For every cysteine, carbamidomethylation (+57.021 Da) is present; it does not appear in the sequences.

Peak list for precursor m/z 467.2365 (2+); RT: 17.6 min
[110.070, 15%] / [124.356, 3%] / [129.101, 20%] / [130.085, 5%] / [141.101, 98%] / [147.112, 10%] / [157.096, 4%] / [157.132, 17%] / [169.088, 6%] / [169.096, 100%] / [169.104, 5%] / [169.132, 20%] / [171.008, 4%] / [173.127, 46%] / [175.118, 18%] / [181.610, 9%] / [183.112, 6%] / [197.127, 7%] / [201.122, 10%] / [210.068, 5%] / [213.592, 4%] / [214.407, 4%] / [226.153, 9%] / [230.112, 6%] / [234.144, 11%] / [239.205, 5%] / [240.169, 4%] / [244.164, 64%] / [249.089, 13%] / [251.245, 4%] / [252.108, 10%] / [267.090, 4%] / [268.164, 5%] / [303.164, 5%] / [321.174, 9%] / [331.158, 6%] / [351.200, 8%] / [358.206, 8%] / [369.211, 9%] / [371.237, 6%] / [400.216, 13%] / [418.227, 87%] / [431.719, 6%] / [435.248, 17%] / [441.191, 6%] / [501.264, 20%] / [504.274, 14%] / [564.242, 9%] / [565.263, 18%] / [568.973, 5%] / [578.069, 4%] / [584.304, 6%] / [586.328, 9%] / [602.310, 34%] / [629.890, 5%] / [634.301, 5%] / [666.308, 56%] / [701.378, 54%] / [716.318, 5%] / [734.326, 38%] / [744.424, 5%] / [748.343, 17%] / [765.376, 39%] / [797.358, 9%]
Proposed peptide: (+26)-AAVTM(ox)PSSK (confidence 0.85)
Modified residues: an acetaldehyde adduct on the N-terminus and oxidation on M5; Monoisotopic mass: 932.4637 Da; Intensity explained: 64%; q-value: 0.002; Precursor neutral mass: 932.458 Da; Order taken from the database: A1-A2
Peaks accounted for:
129.10,y(1)-H2O
130.09,y(1)-NH3
141.10,a(2)
147.11,y(1)
169.10,b(2)
173.13,int. VT-CO
183.11,int. VT-H2O
201.12,int. VT
234.14,y(2)
240.17,a(3)
249.09,int. TM(ox)
268.16,b(3)
303.16,y(3)-H2O
321.17,y(3)
351.20,b(4)-H2O
369.21,b(4)
400.22,y(4)-H2O
418.23,y(4)
501.26,y(5)-CH4SO
565.26,y(5)
602.31,y(6)-CH4SO
666.31,y(6)
701.38,y(7)-CH4SO
748.34,y(7)-NH3
765.38,y(7)

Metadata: Digested with trypsin. Fragmentation: HCD; instrument: Orbitrap Fusion Lumos.